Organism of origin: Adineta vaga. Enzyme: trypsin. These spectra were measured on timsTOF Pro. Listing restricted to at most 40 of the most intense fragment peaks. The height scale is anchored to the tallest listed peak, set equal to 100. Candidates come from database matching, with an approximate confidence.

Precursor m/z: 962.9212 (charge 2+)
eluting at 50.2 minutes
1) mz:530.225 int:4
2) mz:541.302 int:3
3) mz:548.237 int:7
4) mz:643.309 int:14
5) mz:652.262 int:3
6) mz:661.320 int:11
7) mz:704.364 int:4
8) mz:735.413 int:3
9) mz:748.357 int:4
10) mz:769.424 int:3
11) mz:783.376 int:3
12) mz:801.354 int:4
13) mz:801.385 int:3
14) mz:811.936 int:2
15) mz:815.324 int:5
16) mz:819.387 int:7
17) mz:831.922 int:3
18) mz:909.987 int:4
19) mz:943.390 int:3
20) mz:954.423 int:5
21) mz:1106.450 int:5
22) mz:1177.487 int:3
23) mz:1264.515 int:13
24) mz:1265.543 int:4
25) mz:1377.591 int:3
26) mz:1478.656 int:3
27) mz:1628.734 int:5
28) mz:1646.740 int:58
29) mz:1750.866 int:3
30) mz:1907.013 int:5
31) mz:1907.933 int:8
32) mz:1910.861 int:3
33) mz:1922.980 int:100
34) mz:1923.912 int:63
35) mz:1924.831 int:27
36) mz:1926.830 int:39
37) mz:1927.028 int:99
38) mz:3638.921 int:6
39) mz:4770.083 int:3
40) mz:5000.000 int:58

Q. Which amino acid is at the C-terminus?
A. Lysine, i.e. K.

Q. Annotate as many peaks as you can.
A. 652.262: y(5); 815.324: y(6) +Y; 943.390: y(7) +Q; 1106.450: y(8) +Y; 1177.487: y(9) +A; 1264.515: y(10) +S; 1377.591: y(11) +L; 1478.656: y(12) +T; 1646.740: y(14) +PA; 548.237: b(5); 661.320: b(6) +L; 748.357: b(7) +S; 819.387: b(8) +A; 1628.734: y(14)-H2O; 530.225: b(5)-H2O; 643.309: b(6)-H2O; 801.385: b(8)-H2O; 1924.831: precursor; 541.302: internal-PATLSA

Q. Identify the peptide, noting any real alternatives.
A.
1. YDPATLSAYQYEC(+57.02)DTK: 99%

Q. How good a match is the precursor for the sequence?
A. Referenced to the computed m/z of 962.9171, the error is +4.3 ppm.

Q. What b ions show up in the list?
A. b5, b6, b7 and b8.

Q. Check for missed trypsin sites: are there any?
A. No missed sites.